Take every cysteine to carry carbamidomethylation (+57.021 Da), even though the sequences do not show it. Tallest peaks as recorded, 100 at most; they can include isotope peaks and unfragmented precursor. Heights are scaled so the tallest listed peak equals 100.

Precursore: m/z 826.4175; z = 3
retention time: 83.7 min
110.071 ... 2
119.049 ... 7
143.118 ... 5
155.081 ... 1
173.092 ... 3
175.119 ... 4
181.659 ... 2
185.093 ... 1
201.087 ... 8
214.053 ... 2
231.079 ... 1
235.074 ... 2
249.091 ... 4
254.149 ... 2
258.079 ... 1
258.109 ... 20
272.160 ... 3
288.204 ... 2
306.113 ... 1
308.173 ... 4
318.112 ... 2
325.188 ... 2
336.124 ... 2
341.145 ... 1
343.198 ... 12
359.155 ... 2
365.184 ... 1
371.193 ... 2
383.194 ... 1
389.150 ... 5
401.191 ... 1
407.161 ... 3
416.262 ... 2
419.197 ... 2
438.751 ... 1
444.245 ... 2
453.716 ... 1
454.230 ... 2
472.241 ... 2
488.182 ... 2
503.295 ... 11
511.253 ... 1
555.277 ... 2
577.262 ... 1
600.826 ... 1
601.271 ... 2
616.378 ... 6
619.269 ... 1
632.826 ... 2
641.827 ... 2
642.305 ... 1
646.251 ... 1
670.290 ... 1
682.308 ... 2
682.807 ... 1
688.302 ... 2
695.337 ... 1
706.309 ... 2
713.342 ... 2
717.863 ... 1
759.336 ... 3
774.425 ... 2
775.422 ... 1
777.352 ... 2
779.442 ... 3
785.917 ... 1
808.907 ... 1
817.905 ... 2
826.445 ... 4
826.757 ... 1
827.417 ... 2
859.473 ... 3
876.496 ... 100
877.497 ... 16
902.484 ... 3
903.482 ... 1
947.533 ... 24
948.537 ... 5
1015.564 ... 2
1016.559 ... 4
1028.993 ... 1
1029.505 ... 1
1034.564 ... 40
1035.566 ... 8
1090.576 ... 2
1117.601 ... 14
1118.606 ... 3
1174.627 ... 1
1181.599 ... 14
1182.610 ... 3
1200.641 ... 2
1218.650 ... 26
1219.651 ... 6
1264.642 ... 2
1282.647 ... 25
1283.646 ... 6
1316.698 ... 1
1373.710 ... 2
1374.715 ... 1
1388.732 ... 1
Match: AVHLKDDGMHGSDVIQTGWALAR [0.90]
Modified residues: none
Calculated monoisotopic mass: 2476.2281 Da
Precursor error: +1.0 ppm
Backbone bonds with an ion: 9 of 22
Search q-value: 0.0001
Species: Mycobacterium tuberculosis
Order not fixed by the main ion series: A1-H3, K5-H10, S12-D13, T17-A22
Marked peaks:
ion	m/z
y(1)	175.119
y(7)	774.425
y(8)	902.484
y(9)	1015.564
y(12)	1316.698
y(13)	1373.710
y(19)^2	1028.993
b(3)	308.173
b(13)^2	682.308
a(2)	143.118
imm H	110.071
b(13)^2 iso1	682.807
y(7) iso1	775.422
y(8) iso1	903.482
y(13) iso1	1374.715
Likely co-fragmented peptide: AEGITM[Oxidation]SAPYLSQLR (2+), giving b(2) 201.087, b(3) 258.109, y(2) 288.204, b(4) 371.193, y(3) 416.262, b(5) 472.241, y(4) 503.295, y(5) 616.378, b(7) 706.309, y(6) 779.442, y(7) 876.496, y(8) 947.533, y(9) 1034.564, y(10) 1181.599, y(11) 1282.647

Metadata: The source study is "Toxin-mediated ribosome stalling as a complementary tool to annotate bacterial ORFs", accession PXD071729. Taxonomy: Mycobacterium tuberculosis H37Rv. The study uses induction of the ribosome-stalling toxin VapC4 in Mycobacterium tuberculosis to find newly synthesized proteins and help annotate open reading frames. A vapC4 expression plasmid was induced (or not) with anhydrotetracycline in a parental strain and a vapBC4 deletion strain, and nascent proteins were labelled and enriched. Protease: trypsin. Acquisition was done on Orbitrap Eclipse.